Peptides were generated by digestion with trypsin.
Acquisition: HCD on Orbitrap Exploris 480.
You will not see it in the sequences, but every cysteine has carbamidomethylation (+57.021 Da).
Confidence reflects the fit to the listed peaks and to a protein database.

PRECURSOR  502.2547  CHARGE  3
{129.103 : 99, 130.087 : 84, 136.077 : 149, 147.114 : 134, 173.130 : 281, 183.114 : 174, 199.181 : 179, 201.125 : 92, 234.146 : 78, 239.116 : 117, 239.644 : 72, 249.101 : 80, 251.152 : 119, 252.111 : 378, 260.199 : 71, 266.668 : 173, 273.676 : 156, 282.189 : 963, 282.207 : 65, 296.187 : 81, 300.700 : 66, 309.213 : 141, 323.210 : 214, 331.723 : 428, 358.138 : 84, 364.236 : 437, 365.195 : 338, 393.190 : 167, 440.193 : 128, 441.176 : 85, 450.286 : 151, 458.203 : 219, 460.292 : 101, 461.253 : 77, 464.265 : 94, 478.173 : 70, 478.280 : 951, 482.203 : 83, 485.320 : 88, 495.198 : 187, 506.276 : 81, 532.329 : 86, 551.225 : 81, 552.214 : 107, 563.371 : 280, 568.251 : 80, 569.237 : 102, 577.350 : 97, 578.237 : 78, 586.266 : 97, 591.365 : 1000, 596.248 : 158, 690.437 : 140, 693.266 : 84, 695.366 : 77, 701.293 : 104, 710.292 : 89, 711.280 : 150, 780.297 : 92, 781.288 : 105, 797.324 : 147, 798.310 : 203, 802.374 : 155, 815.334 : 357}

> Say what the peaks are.
b5 591.365, b4 478.280, b3 364.236, y7 815.334, internal IHN 365.195, a5 563.371, y4 458.203, y7-NH3 798.310, internal NDQH 495.198, a2 199.181, a4 450.286, y7-H2O 797.324, b6 690.437, y4-H2O 440.193, y6 701.293, y5-NH3 569.237, y5 586.266, internal HNLV 464.265, y4-NH3 441.176, internal NDQ 358.138, internal DQHT 482.203, b5++ 296.187, y5-H2O 568.251, b4-NH3 461.253, b4++ 239.644

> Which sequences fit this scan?
LIHNLVNDQHTNS
ID confidence: 99%

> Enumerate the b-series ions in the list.
b3, b4, b5 and b6.

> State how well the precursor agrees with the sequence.
Theory gives m/z 502.2549; the error is then -0.5 ppm.

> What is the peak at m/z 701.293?
m/z 701.293 is labelled y6, which refers to the last 6 residues (DQHTNS), charge 1+.

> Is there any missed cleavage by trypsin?
Zero.